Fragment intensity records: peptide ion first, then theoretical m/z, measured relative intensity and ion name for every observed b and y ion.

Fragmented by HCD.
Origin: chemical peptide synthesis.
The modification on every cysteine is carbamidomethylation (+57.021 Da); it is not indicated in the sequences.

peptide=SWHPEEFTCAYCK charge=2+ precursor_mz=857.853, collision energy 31
1441.588  3 <y11>
1408.563  4 <b11>
1304.529  100 <y10>
1245.499  9 <b10>
1207.476  11 <y9>
1174.462  3 <b9>
1078.433  11 <y8>
1014.432  2 <b8>
949.391  11 <y7>
913.384  4 <b7>
802.322  12 <y6>
766.315  4 <b6>
721.297  26 <y11++>
701.275  14 <y5>
652.768  13 <y10++>
637.273  2 <b5>
587.735  1 <b9++>
541.244  10 <y4>
470.207  14 <y3>
411.178  75 <b3>
307.143  35 <y2>
274.119  3 <b2>
147.113  7 <y1>

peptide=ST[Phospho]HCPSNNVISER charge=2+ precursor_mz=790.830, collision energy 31
1175.547  28 <y10>
1015.517  100 <y9>
918.464  3 <y8>
831.432  3 <y7>
717.389  3 <y6>
656.807  10 <y11++>
603.346  2 <y5>
588.277  7 <y10++>
566.143  2 <b4>
504.278  6 <y4>
391.194  7 <y3>
175.119  4 <y1>

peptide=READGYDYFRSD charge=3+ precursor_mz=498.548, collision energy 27
970.390  4 <b8>
807.327  46 <b7>
802.337  48 <y6>
692.300  31 <b6>
687.310  54 <y5>
680.799  1 <b11++>
637.283  4 <b10++>
529.237  100 <b5>
524.246  87 <y4>
472.215  20 <b4>
404.167  2 <b7++>
401.672  2 <y6++>
377.178  21 <y3>
357.188  4 <b3>
344.158  17 <y5++>
286.151  3 <b2>
262.627  3 <y4++>
221.077  3 <y2>
134.045  4 <y1>

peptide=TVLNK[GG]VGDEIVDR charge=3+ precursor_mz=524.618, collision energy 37
1258.639  1 <y10>
1144.596  7 <y9>
902.458  48 <y8>
803.389  100 <y7>
746.368  11 <y6>
670.388  2 <b5>
631.341  29 <y5>
629.823  2 <y10++>
572.801  5 <y9++>
502.298  23 <y4>
428.250  2 <b4>
389.214  27 <y3>
290.146  10 <y2>
201.123  31 <b2>
175.119  29 <y1>

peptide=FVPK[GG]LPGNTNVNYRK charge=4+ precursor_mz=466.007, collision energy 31
1162.596  2 <y10>
1065.544  7 <y9>
1008.522  4 <y8>
894.479  13 <y7>
793.432  34 <y6>
679.389  42 <y5>
638.344  13 <y11++>
586.335  3 <b4>
581.802  100 <y10++>
580.320  75 <y4>
572.306  3 <b14+++>
538.962  65 <y13+++>
533.275  58 <y9++>
504.765  11 <y8++>
466.277  31 <y3>
447.743  20 <y7++>
397.219  6 <y6++>
388.204  27 <y10+++>
350.213  2 <b5++>
340.198  41 <y5++>
303.214  5 <y2>
290.664  3 <y4++>
247.144  41 <b2>
233.642  1 <y3++>
147.113  13 <y1>